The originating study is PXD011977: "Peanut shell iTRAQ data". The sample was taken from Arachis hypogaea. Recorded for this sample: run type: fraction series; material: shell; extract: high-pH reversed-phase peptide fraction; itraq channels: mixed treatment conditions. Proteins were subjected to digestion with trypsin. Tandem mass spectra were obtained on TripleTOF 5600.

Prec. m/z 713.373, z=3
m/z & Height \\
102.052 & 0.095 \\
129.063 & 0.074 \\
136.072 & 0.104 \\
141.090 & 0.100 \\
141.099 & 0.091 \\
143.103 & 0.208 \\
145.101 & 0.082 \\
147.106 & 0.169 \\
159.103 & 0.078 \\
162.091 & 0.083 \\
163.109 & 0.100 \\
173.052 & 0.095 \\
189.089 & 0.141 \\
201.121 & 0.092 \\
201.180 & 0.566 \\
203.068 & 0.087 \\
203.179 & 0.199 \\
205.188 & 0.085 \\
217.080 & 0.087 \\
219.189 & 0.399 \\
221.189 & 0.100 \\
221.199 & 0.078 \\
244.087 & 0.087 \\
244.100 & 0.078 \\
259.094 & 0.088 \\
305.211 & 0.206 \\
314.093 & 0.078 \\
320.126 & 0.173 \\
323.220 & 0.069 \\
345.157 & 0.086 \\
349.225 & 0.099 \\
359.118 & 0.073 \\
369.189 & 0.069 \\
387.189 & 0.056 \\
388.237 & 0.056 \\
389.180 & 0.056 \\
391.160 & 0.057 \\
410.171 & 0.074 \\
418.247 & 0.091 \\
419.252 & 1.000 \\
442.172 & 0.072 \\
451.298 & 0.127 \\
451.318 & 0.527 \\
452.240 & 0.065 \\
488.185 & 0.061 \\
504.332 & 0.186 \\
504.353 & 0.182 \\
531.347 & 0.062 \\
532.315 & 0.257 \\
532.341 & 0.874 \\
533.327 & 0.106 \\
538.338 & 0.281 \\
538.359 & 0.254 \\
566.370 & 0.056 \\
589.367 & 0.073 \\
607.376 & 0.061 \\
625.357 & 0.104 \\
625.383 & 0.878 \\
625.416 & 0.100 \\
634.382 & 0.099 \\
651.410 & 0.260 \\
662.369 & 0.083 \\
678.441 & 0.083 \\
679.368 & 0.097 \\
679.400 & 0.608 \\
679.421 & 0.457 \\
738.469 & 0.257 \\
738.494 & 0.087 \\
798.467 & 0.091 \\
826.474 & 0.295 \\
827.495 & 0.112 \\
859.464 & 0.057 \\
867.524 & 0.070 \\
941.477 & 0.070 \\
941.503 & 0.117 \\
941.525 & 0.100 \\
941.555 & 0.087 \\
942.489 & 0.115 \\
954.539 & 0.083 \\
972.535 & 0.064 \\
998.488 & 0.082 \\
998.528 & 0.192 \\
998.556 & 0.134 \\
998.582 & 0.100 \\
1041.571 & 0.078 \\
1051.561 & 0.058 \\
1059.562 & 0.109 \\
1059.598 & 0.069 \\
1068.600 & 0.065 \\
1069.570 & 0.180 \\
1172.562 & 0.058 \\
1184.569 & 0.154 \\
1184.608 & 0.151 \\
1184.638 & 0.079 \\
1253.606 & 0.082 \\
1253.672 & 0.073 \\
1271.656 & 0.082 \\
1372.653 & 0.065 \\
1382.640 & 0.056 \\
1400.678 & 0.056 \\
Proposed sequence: (itraq8)-NLFFDGADSELSSK(itraq8), almost certain
Formula: C81[13C]14H148N22[15N]2O31
Bonds covered: 13 of 13
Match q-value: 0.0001
Residues whose order the peaks leave open: none
Peak identities: 451.32 (y1); 538.36 (y2); 625.38 (y3); 738.47 (y4); 867.52 (y5); 954.54 (y6); 419.25 (b1); 532.34 (b2); 679.40 (b3); 826.47 (b4); 941.50 (b5); 998.53 (b6); 1069.57 (b7); 1184.61 (b8); 1400.68 (b10); 607.38 (y3-H2O); 662.37 (b3-NH3); 1051.56 (b7-H2O); 1253.61 (b9-H2O); 1382.64 (b10-H2O); 504.35 (a2); 651.41 (a3); 1041.57 (a7); 203.07 (internal DS); 320.13 (internal FDG); 359.12 (internal DGAD); 391.16 (internal FDGA); 410.17 (internal FFD); 305.21 (intact tag)